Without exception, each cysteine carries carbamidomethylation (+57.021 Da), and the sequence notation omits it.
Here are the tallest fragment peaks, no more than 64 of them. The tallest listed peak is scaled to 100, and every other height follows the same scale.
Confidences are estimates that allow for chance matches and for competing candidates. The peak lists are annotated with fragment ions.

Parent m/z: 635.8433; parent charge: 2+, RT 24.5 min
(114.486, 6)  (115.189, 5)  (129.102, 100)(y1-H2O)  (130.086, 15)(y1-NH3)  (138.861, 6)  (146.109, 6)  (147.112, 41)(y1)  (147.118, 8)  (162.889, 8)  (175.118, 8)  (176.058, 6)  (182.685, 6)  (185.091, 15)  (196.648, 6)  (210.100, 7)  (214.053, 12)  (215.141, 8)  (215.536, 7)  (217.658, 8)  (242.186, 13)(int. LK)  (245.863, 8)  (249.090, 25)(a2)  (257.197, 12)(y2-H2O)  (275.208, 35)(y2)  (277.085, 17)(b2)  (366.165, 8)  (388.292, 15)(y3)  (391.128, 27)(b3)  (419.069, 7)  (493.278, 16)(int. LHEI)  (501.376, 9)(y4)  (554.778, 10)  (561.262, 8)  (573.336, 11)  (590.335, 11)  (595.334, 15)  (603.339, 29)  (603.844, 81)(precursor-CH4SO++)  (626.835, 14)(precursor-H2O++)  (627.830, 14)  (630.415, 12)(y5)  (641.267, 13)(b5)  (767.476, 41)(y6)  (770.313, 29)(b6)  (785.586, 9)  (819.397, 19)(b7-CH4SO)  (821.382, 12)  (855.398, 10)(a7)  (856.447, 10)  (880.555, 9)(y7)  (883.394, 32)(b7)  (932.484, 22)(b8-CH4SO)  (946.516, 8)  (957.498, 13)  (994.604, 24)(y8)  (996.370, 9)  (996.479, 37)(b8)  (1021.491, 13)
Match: M(+15.99)ENLHEILKK, probability 0.99
Mods: oxidation on M1
Elemental formula: C55H95N15O17S
Matched intensity: 68%
From protein: Acid protease (Fjoh_1270, A5FKG1)
Stretches of unproven order: M1-E2

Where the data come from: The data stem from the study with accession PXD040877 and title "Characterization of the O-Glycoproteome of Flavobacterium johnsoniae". Biological source: Flavobacterium johnsoniae UW101. Protein digestion was performed with trypsin. The data come from Orbitrap Fusion Lumos.